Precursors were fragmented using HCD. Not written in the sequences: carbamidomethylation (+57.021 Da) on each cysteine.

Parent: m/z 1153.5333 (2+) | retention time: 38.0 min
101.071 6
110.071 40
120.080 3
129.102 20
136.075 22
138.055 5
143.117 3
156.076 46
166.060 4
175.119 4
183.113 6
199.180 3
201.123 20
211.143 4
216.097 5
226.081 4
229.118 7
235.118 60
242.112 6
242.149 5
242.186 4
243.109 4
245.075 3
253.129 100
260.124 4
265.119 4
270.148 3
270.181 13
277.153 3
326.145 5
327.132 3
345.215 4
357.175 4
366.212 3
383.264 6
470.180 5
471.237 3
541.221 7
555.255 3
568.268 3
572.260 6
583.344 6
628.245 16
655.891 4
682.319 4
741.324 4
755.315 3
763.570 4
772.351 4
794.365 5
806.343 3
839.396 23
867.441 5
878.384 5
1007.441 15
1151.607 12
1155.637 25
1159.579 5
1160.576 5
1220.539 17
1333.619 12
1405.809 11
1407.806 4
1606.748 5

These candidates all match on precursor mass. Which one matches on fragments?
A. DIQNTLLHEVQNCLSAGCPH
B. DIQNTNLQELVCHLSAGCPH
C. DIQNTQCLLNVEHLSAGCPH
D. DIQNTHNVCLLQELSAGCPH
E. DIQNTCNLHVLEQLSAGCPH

Option: C; peptide: DIQNTQCLLNVEHLSAGCPH. The b and y ion matches total 9 for A, 10 for B, 14 for C, 9 for D and 9 for E.

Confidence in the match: 99%
Assigned peaks: 101.07 [imm. Q], 110.07 [imm. H], 156.08 [y1], 201.12 [a2], 216.10 [internal NT], 229.12 [b2], 235.12 [y2-H2O], 242.15 [internal IQ], 243.11 [internal QN], 253.13 [y2], 357.18 [b3], 470.18 [y4], 541.22 [y5], 572.26 [b5], 628.25 [y6], 682.32 [b6-H2O], 741.32 [y7], 878.38 [y8], 1007.44 [y9], 1220.54 [y11], 1333.62 [y12], 1606.75 [y14]